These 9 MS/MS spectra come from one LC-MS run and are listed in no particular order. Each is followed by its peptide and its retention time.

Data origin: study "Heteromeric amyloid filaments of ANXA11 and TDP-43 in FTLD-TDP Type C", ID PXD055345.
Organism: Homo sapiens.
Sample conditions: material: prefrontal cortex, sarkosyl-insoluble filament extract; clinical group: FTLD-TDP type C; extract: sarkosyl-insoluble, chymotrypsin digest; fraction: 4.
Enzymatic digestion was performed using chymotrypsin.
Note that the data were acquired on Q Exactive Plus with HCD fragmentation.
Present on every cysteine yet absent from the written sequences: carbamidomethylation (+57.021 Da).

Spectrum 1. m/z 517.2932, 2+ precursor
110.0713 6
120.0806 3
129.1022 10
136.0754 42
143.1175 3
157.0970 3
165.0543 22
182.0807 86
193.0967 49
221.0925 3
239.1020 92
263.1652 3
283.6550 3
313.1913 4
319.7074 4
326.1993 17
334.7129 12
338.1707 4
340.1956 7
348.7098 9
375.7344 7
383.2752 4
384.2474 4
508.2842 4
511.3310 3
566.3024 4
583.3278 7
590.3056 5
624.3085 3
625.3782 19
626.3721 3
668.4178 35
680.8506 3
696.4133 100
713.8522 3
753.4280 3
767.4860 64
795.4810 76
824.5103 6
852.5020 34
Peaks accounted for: 182.0807 = y1; 239.1020 = y2; 338.1707 = y3; 383.2752 = b3; 511.3310 = b5; 625.3782 = b6; 313.1913 = b6++; 696.4133 = b7; 348.7098 = b7++; 795.4810 = b8; 852.5020 = b9; 221.0925 = y2-H2O; 340.1956 = b7-NH3++; 668.4178 = a7; 767.4860 = a8; 824.5103 = a9; 508.2842 = prec-H2O++; 129.1022 = internal VG-CO; 157.0970 = internal VG; 136.0754 = Imm-Y
Likeliest peptide: LLRGANAVGY
ID confidence: 0.99
Retention time: 45.6 min

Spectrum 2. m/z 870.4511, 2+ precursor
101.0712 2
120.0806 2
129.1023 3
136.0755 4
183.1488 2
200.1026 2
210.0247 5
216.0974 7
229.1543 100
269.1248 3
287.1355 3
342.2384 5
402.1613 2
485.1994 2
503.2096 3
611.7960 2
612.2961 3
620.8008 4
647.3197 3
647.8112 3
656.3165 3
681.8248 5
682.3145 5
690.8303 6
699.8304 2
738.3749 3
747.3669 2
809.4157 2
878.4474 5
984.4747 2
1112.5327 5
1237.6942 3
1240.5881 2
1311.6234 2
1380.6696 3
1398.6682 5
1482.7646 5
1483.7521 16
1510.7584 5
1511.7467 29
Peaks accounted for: 229.1543 = y2; 342.2384 = y3; 1237.6942 = y11; 216.0974 = b2; 287.1355 = b3; 402.1613 = b4; 503.2096 = b5; 984.4747 = b9; 1112.5327 = b10; 1240.5881 = b11; 620.8008 = b11++; 1311.6234 = b12; 656.3165 = b12++; 1398.6682 = b13; 699.8304 = b13++; 1511.7467 = b14; 269.1248 = b3-H2O; 485.1994 = b5-H2O; 611.7960 = b11-H2O++; 647.3197 = b12-H2O++; 647.8112 = b12-NH3++; 690.8303 = b13-H2O++; 747.3669 = b14-H2O++; 1483.7521 = a14; 200.1026 = internal QA; 101.0712 = Imm-Q; 612.2961 = b11-H2O++ isotope
Likeliest peptide: TNAN[Deamidated]TPDRLQQASLPL
ID confidence: 0.99
Retention time: 80.9 min

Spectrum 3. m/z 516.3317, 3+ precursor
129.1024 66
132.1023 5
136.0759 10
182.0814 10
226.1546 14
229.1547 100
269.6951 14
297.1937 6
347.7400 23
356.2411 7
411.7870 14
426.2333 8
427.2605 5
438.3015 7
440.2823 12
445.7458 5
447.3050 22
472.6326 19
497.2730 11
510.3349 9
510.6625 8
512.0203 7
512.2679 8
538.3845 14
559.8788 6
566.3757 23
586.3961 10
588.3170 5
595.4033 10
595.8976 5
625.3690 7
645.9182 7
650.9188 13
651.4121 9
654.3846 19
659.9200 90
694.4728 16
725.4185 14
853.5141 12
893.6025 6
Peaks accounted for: 132.1023 = y1; 229.1547 = y2; 654.3846 = y6; 725.4185 = y7; 853.5141 = y8; 427.2605 = y8++; 356.2411 = b3; 566.3757 = b5; 694.4728 = b6; 347.7400 = b6++; 411.7870 = b7++; 893.6025 = b8; 447.3050 = b8++; 559.8788 = b10++; 595.4033 = b11++; 659.9200 = b12++; 438.3015 = b8-H2O++; 586.3961 = b11-H2O++; 650.9188 = b12-H2O++; 651.4121 = b12-NH3++; 538.3845 = a5; 226.1546 = internal KP; 297.1937 = internal AKP; 426.2333 = internal PKAE
Likeliest peptide: RAKPIKKAPKAEPL
ID confidence: 0.99
Retention time: 14.9 min

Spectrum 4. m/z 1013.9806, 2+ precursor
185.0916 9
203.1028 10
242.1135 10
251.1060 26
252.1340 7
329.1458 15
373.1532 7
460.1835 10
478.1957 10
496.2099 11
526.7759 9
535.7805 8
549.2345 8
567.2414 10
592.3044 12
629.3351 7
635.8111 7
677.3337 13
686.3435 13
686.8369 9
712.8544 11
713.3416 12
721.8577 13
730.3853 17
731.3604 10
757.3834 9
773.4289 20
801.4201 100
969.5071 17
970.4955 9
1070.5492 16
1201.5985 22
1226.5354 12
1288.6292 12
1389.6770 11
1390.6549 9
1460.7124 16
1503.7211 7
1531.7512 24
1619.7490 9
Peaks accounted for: 251.1060 = y2; 496.2099 = y5; 567.2414 = y6; 1226.5354 = y13; 629.3351 = b6; 730.3853 = b7; 801.4201 = b8; 969.5071 = b10; 1070.5492 = b11; 535.7805 = b11++; 1201.5985 = b12; 1288.6292 = b13; 1389.6770 = b14; 1460.7124 = b15; 1531.7512 = b16; 478.1957 = y5-H2O; 549.2345 = y6-H2O; 526.7759 = b11-H2O++; 635.8111 = b13-H2O++; 686.3435 = b14-H2O++; 721.8577 = b15-H2O++; 773.4289 = a8; 185.0916 = internal TT-H2O; 203.1028 = internal TT
Likeliest peptide: SVGRQTTAPATMSTAASGTTM
ID confidence: 0.99
Retention time: 48.4 min

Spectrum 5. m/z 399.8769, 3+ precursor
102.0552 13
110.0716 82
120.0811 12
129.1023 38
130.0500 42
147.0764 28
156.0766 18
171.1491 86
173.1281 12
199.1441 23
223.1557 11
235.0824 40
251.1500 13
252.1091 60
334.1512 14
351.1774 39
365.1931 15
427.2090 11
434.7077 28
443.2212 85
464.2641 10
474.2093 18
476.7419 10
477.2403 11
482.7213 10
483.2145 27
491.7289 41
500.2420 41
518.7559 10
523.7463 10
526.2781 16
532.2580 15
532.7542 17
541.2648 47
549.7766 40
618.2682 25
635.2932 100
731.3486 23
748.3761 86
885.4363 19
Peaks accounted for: 147.0764 = y1; 635.2932 = y6; 748.3761 = y7; 885.4363 = y8; 443.2212 = y8++; 500.2420 = y9++; 549.7766 = y10++; 199.1441 = b2; 526.2781 = b10++; 130.0500 = y1-NH3; 618.2682 = y6-NH3; 731.3486 = y7-NH3; 434.7077 = y8-NH3++; 491.7289 = y9-NH3++; 541.2648 = y10-NH3++; 171.1491 = a2; 223.1557 = internal HL-CO; 251.1500 = internal HL; 252.1091 = internal NH; 351.1774 = internal VNH; 365.1931 = internal NHL; 464.2641 = internal VNHL; 110.0716 = Imm-H
Likeliest peptide: VVNHLGRMGSQ
ID confidence: 0.99
Retention time: 21.6 min

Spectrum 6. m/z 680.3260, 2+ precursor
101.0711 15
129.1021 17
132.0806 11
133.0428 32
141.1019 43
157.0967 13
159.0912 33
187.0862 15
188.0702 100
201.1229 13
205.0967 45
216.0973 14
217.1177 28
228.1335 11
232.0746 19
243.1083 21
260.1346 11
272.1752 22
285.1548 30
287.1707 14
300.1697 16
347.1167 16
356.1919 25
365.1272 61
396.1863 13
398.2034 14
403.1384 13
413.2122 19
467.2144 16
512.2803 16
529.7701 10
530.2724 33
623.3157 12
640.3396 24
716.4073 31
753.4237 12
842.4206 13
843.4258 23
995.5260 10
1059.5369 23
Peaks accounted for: 205.0967 = y1; 365.1272 = y2; 157.0967 = b2; 285.1548 = b3; 356.1919 = b4; 413.2122 = b5; 512.2803 = b6; 640.3396 = b7; 753.4237 = b8; 995.5260 = b11; 187.0862 = y1-H2O; 347.1167 = y2-H2O; 396.1863 = b5-NH3; 623.3157 = b7-NH3; 129.1021 = a2; 228.1335 = internal AGV; 243.1083 = internal GNA; 403.1384 = internal GNAC; 101.0711 = Imm-Q; 133.0428 = Imm-C(cam); 159.0912 = Imm-W
Likeliest peptide: VGQAGVQIGNACW
ID confidence: 0.99
Retention time: 83.9 min

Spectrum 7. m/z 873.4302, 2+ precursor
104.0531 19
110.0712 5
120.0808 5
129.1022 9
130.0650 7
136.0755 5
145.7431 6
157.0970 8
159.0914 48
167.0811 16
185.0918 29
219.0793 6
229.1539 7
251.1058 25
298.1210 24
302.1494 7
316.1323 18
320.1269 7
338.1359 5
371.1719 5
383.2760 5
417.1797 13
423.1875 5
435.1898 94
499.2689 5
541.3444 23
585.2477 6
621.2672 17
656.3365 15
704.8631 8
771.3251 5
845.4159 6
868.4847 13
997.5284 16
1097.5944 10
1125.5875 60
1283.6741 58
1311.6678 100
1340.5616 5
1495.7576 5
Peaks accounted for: 251.1058 = y2; 338.1359 = y3; 435.1898 = y4; 621.2672 = y5; 383.2760 = b3; 541.3444 = b5; 868.4847 = b8; 997.5284 = b9; 499.2689 = b9++; 1125.5875 = b10; 1311.6678 = b11; 656.3365 = b11++; 704.8631 = b12++; 1495.7576 = b13; 320.1269 = y3-H2O; 417.1797 = y4-H2O; 1097.5944 = a10; 1283.6741 = a11; 157.0970 = internal PS-CO; 167.0811 = internal PS-H2O; 185.0918 = internal PS; 219.0793 = internal SM; 298.1210 = internal PSM-H2O; 316.1323 = internal PSM; 371.1719 = internal WPS; 585.2477 = internal PTEEQ; 771.3251 = internal PTEEQW; 104.0531 = Imm-M; 159.0914 = Imm-W
Likeliest peptide: RLLGTPTEEQWPSMT
ID confidence: 0.99
Retention time: 87.9 min

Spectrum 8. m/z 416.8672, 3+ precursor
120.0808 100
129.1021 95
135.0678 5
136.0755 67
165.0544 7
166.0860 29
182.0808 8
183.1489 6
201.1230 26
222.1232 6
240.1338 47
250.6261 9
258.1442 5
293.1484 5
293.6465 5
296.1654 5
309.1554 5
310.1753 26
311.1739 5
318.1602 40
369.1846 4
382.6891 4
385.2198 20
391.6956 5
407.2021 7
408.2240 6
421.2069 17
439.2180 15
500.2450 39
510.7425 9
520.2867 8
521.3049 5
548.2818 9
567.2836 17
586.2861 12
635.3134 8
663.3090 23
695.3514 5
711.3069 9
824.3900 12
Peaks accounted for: 182.0808 = y1; 310.1753 = y2; 439.2180 = y3; 586.2861 = y4; 293.6465 = y4++; 510.7425 = y7++; 567.2836 = y8++; 385.2198 = b3; 500.2450 = b4; 250.6261 = b4++; 663.3090 = b5; 293.1484 = y2-NH3; 421.2069 = y3-H2O; 201.1230 = a2; 635.3134 = a5; 240.1338 = internal EK-H2O; 258.1442 = internal EK; 548.2818 = internal LRDY; 120.0808 = Imm-F; 136.0755 = Imm-Y
Likeliest peptide: N[Deamidated]LRDYFEKY
ID confidence: 0.99
Retention time: 91.5 min

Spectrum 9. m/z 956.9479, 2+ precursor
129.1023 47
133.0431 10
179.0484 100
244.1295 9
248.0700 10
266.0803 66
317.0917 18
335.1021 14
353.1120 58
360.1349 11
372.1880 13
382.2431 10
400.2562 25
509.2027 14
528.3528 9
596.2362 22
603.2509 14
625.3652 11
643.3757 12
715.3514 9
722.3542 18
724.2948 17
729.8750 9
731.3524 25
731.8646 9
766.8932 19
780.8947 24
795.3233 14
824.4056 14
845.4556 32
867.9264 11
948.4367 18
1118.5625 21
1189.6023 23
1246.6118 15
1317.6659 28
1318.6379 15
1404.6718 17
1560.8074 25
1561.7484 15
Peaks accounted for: 179.0484 = y1; 266.0803 = y2; 353.1120 = y3; 509.2027 = y5; 596.2362 = y6; 724.2948 = y8; 795.3233 = y9; 400.2562 = b4; 528.3528 = b5; 643.3757 = b6; 845.4556 = b8; 1118.5625 = b10; 1189.6023 = b11; 1246.6118 = b12; 1317.6659 = b13; 1404.6718 = b14; 731.3524 = b15++; 1560.8074 = b16; 780.8947 = b16++; 824.4056 = b17++; 867.9264 = b18++; 248.0700 = y2-H2O; 335.1021 = y3-H2O; 382.2431 = b4-H2O; 625.3652 = b6-H2O; 722.3542 = b15-H2O++; 948.4367 = prec-NH3++; 244.1295 = internal KD; 360.1349 = internal CAGA; 133.0431 = Imm-C(cam)
Likeliest peptide: GTKIKDAMICAGASGVSSC
ID confidence: 0.99
Retention time: 49.8 min